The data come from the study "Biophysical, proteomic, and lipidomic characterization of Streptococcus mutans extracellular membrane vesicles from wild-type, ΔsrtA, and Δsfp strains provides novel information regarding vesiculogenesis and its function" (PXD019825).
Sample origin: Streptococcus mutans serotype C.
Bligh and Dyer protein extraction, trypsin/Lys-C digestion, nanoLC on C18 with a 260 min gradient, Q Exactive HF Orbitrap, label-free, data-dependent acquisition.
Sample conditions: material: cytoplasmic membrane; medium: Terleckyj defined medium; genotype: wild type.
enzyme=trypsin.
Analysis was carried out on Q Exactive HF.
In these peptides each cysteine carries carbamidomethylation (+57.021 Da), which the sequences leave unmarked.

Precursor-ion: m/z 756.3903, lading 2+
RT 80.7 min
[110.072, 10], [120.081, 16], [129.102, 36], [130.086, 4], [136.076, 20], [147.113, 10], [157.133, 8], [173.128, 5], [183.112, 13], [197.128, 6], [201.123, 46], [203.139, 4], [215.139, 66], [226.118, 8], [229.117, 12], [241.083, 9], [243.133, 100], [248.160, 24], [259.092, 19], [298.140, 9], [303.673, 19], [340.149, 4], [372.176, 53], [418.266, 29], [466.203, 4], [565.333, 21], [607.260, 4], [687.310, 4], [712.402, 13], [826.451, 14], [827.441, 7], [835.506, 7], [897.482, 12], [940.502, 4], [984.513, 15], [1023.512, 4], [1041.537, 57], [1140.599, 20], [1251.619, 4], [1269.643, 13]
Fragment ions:
147.113	y1
248.160	y2
418.266	y4
565.333	y5
712.402	y6
826.451	y7
897.482	y8
984.513	y9
1041.537	y10
1140.599	y11
1269.643	y12
243.133	b2
372.176	b3
129.102	y1-H2O
130.086	y1-NH3
215.139	a2
201.123	int EV-CO
229.117	int EV
241.083	int EE-H2O
259.092	int EE
120.081	imm. F
Proposed sequence: IEEVGSANFFGITK (confidence 99%)
Mods: none | Theoretical neutral mass: 1510.7668 Da | Backbone bonds with an ion: 11 of 13 | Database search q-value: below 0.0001 | Source protein: Branched-chain-amino-acid aminotransferase (IGS65_002285, A0AAX1K3V3) | Taxon: Streptococcus mutans | Neutral mass: 1510.766 Da | Order not fixed by the main ion series: I1-E2, G11-I12